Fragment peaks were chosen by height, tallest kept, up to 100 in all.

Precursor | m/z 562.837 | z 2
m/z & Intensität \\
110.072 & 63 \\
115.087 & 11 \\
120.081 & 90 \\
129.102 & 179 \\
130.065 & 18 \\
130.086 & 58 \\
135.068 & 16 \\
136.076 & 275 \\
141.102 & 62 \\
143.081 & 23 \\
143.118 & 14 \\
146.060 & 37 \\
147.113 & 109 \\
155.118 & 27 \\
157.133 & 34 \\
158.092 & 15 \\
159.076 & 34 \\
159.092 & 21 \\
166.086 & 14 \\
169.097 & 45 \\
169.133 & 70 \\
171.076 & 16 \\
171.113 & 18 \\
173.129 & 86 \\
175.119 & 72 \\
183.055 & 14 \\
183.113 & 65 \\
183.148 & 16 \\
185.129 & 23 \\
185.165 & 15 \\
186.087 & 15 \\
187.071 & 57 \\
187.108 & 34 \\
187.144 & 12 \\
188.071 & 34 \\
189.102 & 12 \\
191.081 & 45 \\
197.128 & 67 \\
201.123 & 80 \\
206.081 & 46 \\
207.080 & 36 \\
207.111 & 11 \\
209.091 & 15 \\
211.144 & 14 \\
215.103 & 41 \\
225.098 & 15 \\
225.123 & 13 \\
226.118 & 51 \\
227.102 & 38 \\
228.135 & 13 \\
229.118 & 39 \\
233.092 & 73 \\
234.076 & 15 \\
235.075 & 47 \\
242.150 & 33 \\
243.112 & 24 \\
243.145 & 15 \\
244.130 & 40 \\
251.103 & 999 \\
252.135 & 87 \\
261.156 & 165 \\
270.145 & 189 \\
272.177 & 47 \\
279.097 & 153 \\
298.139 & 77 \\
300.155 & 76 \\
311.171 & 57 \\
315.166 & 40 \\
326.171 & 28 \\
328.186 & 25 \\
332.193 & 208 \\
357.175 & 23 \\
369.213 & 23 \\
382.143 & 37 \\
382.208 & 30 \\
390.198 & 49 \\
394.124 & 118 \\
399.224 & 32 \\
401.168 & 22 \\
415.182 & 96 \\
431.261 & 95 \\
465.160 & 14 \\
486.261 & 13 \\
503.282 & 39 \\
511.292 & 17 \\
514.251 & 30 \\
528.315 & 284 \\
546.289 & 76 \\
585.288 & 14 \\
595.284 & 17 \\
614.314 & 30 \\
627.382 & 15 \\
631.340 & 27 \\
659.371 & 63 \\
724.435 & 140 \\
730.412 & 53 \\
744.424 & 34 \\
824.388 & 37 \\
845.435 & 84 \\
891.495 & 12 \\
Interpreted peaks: 147.113 is y1, 332.193 is y3, 431.261 is y4, 528.315 is y5, 627.382 is y6, 724.435 is y7, 201.123 is b2, 129.102 is y1-H2O, 130.086 is y1-NH3, 315.166 is y3-NH3, 511.292 is y5-NH3, 183.113 is b2-H2O, 270.145 is b3-H2O, 173.129 is a2, 311.171 is int(PVN), 382.208 is int(PVNA)
Suggested sequence: ISSLPVPVNAK
Confidence: probable, 85%
Not ruled out: ISSLPVPVANK (unlikely, 10%)
The order of two neighbouring residues is in doubt.
Calculated monoisotopic mass: 1123.6601 Da
Intensity explained: 27%
Bonds covered: 7 of 10
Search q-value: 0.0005
Order not fixed by the main ion series: I1-S2, S3-L4, N9-A10

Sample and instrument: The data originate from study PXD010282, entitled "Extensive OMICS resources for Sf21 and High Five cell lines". Organisms in this study: Spodoptera frugiperda and Trichoplusia ni. Recorded for this sample: strain: Sf21; material: cells; extract: tryptic peptides, high pH reversed-phase prefractionated; method: MaxQuant Andromeda peak list, HCD FTMS. Digestion: trypsin. These are deconvoluted peaks, so an ion of higher charge, the precursor included, can appear at its 1+ m/z.